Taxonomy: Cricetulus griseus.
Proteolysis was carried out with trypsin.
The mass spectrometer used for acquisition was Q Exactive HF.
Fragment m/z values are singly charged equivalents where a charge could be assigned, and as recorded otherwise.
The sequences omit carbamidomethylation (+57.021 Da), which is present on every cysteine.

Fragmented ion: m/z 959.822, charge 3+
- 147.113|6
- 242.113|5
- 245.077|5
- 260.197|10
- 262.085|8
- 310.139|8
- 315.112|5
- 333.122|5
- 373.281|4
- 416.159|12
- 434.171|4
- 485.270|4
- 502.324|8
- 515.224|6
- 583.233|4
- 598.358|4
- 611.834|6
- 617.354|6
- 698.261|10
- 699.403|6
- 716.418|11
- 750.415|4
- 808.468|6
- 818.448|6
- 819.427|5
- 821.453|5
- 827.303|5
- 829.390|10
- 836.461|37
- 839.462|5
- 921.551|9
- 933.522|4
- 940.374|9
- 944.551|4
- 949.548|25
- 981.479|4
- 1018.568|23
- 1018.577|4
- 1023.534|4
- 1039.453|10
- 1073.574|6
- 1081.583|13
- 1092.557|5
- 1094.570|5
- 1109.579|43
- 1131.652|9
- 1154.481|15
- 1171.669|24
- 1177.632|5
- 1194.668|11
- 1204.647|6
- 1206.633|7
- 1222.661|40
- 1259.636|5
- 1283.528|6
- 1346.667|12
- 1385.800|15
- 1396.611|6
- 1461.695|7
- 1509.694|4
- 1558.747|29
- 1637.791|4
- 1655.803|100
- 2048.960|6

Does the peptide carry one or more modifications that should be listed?
No modification to report.

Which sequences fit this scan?
KAGLDITHICLPPDSGEDEIVDEILK
Match probability: 0.99

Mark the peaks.
1655.80 is y15 | 1109.58 is b10 | 1222.66 is b11 | 836.46 is b8 | 1558.75 is y14 | 949.55 is b9 | 1081.58 is a10 | 1346.67 is y12 | 716.42 is y6 | 1194.67 is a11 | 260.20 is y2 | 921.55 is a9 | 502.32 is y4 | 310.14 is int PPD | 1461.70 is y13 | 808.47 is a8 | 617.35 is y5 | 699.40 is b7 | 818.45 is b8-H2O | 1073.57 is y9 | 2048.96 is b19 | 147.11 is y1 | 1204.65 is b11-H2O | 611.83 is b11(2+) | 1259.64 is y11 | 1092.56 is b10-NH3 | 245.08 is int ED | 1637.79 is y15-H2O | 373.28 is y3 | 583.23 is int PPDSGE | 598.36 is b6 | 485.27 is b5

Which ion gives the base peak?
m/z 1655.803 is due to y15, that is, the last 15 residues (PPDSGEDEIVDEILK), charge 1+.

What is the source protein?
Monofunctional C1-tetrahydrofolate synthase, mitochondrial (Mthfd1l, G3GU10), residues 118 to 143.

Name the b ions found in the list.
b5, b6, b7, b8, b9, b10, b11 and b19.